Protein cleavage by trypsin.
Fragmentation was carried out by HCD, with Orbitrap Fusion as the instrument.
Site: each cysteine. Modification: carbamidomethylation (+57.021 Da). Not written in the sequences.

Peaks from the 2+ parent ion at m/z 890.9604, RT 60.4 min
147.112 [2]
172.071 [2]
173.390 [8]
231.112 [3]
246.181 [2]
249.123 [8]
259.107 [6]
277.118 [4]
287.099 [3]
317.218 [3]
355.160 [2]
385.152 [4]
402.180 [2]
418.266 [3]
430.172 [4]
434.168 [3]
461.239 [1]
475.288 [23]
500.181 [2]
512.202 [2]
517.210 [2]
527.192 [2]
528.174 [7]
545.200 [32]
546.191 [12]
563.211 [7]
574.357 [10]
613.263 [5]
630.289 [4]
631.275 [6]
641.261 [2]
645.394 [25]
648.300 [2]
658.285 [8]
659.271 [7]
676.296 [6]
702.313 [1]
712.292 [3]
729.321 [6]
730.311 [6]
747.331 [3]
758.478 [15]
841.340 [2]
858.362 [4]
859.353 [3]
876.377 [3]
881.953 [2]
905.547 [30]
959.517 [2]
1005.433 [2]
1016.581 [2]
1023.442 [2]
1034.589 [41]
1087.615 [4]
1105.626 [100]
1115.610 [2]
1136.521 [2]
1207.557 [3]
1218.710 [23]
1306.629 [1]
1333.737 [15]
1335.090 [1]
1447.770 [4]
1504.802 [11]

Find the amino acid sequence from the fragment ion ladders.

Since the precursor at m/z 890.9604 has charge 2+, its neutral mass is 1779.906 Da.

y ions: C-terminus first, starting mass water plus a proton (19.018):
y1 147.112: +128.094 = K
y2 246.181: +99.069 = V
y3 317.218: +71.037 = A
y4 418.266: +101.048 = T
y5 475.288: +57.022 = G
y6 574.357: +99.069 = V
y7 645.394: +71.037 = A
y8 758.478: +113.084 = L/I
y9 905.547: +147.069 = F
y10 1034.589: +129.042 = E
y11 1105.626: +71.037 = A
y12 1218.710: +113.084 = L/I
y13 1333.737: +115.027 = D
y14 1447.770: +114.033 = N
y15 1504.802: +57.032 = G
What is left from the last y ion to MH+: 276.11 = a gap consistent with E + F

Beginning at a proton (1.007), read the b ions from the N-terminus:
b2 277.118: +276.111 = a gap consistent with E + F
b? 563.211: +286.093 = residues left unassigned
b? 676.296: +113.085 = L/I
b? 747.331: +71.035 = A
b? 876.377: +129.046 = E
b? 1023.442: +147.065 = F
b? 1136.521: +113.079 = L/I
b? 1207.557: +71.036 = A
b? 1306.629: +99.072 = V

Putting the steps together: [gap 276.111]GNDLAEFLAVGTAVK. This is not a full sequence. Each L may be isoleucine.

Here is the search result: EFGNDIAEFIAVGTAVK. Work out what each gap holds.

- EF: calculated 276.111, observed 276.111
The peptide's calculated mass is 1779.904 Da.

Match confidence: 99%
Peaks accounted for: y1+ 147.11, y2+ 246.18, y3+ 317.22, y4+ 418.27, y5+ 475.29, y6+ 574.36, y7+ 645.39, y8+ 758.48, y9+ 905.55, y10+ 1034.59, y11+ 1105.63, y12+ 1218.71, y13+ 1333.74, y14+ 1447.77, y15+ 1504.80, b2+ 277.12, b5+ 563.21, b6+ 676.30, b7+ 747.33, b8+ 876.38, b9+ 1023.44, b10+ 1136.52, b11+ 1207.56, b12+ 1306.63, y10-H2O+ 1016.58, y11-H2O+ 1087.62, b2-H2O+ 259.11, b4-H2O+ 430.17, b5-H2O+ 545.20, b6-H2O+ 658.29, b6-NH3+ 659.27, b7-H2O+ 729.32, b7-NH3+ 730.31, b8-H2O+ 858.36, b8-NH3+ 859.35, b9-H2O+ 1005.43, a2+ 249.12, a6+ 648.30, p-H2O++ 881.95, internal-GN 172.07, internal-GND 287.10, internal-FGND 434.17, internal-IAEF 461.24